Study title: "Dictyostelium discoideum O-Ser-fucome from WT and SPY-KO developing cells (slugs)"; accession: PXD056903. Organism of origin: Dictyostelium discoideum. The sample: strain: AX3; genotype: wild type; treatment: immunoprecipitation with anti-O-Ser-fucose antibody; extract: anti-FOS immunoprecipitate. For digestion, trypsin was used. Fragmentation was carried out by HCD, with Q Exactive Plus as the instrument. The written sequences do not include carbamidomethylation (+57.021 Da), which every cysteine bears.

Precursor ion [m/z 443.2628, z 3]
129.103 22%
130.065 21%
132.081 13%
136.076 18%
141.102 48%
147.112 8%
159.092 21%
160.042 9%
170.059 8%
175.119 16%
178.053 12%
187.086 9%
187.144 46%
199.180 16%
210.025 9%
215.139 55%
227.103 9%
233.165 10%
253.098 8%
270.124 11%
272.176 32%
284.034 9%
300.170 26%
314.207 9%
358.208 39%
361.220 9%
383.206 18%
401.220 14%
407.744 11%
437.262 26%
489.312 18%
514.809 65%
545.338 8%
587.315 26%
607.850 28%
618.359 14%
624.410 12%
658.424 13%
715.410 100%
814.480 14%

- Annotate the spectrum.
  - y1, 147.112
- y4, 489.312
- y5, 618.359
- y6, 715.410
- y6(2+), 358.208
- y7, 814.480
- y7(2+), 407.744
- y9(2+), 514.809
- y10(2+), 607.850
- b2, 300.170
- b3, 401.220
- y1-18, 129.103
- b3-18, 383.206
- a2, 272.176
- prec-18(3+), 437.262
- internal TL-28, 187.144
- internal TL, 215.139
- internal PE, 227.103
- internal TLV, 314.207
- Imm-W, 159.092

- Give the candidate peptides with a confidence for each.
  * IWTLVPESVRK | 0.99

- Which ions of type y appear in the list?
  y1, y4, y5, y6, y7, y9 and y10.

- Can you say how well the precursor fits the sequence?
  With a calculated m/z of 443.2626, the error comes to +0.5 ppm.

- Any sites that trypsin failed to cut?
  No cut occurred after R10, so the count is 1.